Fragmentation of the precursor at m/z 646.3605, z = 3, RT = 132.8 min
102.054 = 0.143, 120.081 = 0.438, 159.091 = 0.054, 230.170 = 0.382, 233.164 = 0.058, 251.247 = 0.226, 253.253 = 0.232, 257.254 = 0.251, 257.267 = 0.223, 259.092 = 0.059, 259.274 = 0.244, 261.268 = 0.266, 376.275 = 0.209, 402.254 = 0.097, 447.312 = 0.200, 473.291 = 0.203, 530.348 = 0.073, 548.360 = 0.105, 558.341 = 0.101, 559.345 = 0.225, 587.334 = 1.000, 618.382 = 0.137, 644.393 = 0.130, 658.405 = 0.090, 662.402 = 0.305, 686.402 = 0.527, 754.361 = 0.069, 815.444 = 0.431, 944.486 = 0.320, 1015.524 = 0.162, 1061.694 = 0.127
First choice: [+229.1629]-TAANVEEAFINTAK[+229.1629]
Match probability: 99%
Molecular formula: C80[13C]8H143N19[15N]2O27 | Precursor error: -3.9 ppm | Share of listed intensity explained: 69% | Cleavages seen: 11 of 13 | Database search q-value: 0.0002
Assignments:
102.054 = 0.143 "Imm-E", 120.081 = 0.438 "Imm-F", 159.091 = 0.054 "unassigned", 230.170 = 0.382 "whole tag", 233.164 = 0.058 "unassigned", 251.247 = 0.226 "unassigned", 253.253 = 0.232 "unassigned", 257.254 = 0.251 "unassigned", 257.267 = 0.223 "unassigned", 259.092 = 0.059 "int EE", 259.274 = 0.244 "unassigned", 261.268 = 0.266 "unassigned", 376.275 = 0.209 "y1+", 402.254 = 0.097 "b2+", 447.312 = 0.200 "y2+", 473.291 = 0.203 "b3+", 530.348 = 0.073 "y3-H2O+", 548.360 = 0.105 "y3+", 558.341 = 0.101 "unassigned", 559.345 = 0.225 "unassigned", 587.334 = 1.000 "b4+", 618.382 = 0.137 "unassigned", 644.393 = 0.130 "y4-H2O+", 658.405 = 0.090 "a5+", 662.402 = 0.305 "y4+", 686.402 = 0.527 "b5+", 754.361 = 0.069 "unassigned", 815.444 = 0.431 "b6+", 944.486 = 0.320 "b7+", 1015.524 = 0.162 "b8+", 1061.694 = 0.127 "unassigned"

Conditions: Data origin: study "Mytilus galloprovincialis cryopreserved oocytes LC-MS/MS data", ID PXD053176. The sample derives from Mytilus galloprovincialis. The sample: material: oocytes; multiplexed conditions: seawater control, DMSO 1.5 M, ethylene glycol 1.5 M, each cryoprotectant with flash freezing or monitored slow freezing; fraction: 5. Proteins were cut into peptides with trypsin. Which instrument? LTQ Orbitrap Elite.